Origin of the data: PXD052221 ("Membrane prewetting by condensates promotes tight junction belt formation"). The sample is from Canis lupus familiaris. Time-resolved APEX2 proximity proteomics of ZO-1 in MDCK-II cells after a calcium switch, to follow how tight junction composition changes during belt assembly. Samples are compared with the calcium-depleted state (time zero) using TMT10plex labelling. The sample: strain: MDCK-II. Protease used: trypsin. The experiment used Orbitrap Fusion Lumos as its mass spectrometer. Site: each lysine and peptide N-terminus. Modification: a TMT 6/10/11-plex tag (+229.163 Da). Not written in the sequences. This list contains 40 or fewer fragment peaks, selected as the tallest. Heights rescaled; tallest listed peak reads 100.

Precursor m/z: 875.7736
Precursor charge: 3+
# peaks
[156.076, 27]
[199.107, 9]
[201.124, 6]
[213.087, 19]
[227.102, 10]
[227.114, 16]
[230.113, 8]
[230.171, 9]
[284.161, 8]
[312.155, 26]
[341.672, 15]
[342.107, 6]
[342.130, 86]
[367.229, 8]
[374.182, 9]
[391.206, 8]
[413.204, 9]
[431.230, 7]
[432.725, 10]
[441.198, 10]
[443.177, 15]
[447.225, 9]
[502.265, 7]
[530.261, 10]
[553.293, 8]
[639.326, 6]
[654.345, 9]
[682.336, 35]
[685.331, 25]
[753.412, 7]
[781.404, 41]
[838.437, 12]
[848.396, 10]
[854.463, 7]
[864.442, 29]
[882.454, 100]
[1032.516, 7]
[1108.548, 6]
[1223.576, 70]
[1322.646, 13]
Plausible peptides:
* HGEEVTPEDVLSAAIYPDVFAH: confident
Mods: only the fixed ones; Molecular formula: C116[13C]4H178N27[15N]O38; Theoretical neutral mass: 2624.2961 Da; Share of listed intensity explained: 91%; Cleavages seen: 14 of 21; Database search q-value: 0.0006; Organism: Canis lupus; Observed mass: 2624.299 Da
Peak annotations:
- y(1), 156.08
- int TP, 199.11
- int VT, 201.12
- int PD, 213.09
- int PE, 227.10
- y(2), 227.11
- int SAA, 230.11
- tag ion, 230.17
- int PDV, 312.16
- b(4)^2+, 341.67
- int PED, 342.13
- b(1), 367.23
- y(3), 374.18
- b(5)^2+, 391.21
- b(6)-H2O^2+, 432.73
- int PEDV, 441.20
- int TPED, 443.18
- int PDVFA, 530.26
- b(3), 553.29
- a(4), 654.35
- b(4), 682.34
- y(6), 685.33
- a(5), 753.41
- b(5), 781.40
- y(7), 848.40
- a(6), 854.46
- b(6)-H2O, 864.44
- b(6), 882.45
- y(9), 1032.52
- b(8), 1108.55
- b(9), 1223.58
- b(10), 1322.65